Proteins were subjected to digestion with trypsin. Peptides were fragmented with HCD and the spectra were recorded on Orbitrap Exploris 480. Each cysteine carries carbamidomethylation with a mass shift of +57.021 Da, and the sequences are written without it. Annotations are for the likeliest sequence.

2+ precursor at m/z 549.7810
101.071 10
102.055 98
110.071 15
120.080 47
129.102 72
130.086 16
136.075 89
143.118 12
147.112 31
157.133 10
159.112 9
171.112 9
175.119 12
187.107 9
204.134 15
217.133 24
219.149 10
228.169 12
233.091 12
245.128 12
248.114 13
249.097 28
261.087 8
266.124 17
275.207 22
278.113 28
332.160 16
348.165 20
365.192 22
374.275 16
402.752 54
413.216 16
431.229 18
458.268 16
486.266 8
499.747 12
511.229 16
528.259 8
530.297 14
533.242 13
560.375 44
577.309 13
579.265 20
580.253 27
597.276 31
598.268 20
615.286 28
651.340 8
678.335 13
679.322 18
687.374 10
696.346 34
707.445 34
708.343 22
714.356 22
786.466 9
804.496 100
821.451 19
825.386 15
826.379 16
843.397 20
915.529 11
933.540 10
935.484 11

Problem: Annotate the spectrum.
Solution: 147.112 [y1+], 204.134 [y2+], 651.340 [y6+], 821.451 [y8+], 935.484 [y9+], 278.113 [b2+], 129.102 [y1-H2O+], 130.086 [y1-NH3+], 187.107 [y2-NH3+], 261.087 [b2-NH3+], 615.286 [b6-H2O+], 136.075 [Y immonium]

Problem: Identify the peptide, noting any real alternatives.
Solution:
1. YNLGNAYVGK 99%

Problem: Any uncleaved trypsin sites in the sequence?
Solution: Count: 0.

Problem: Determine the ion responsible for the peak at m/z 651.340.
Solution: m/z 651.340 is y6+: the last 6 residues (NAYVGK), charge 1+.

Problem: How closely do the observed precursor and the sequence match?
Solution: The theoretical m/z is 549.7826, which gives an error of -2.8 ppm.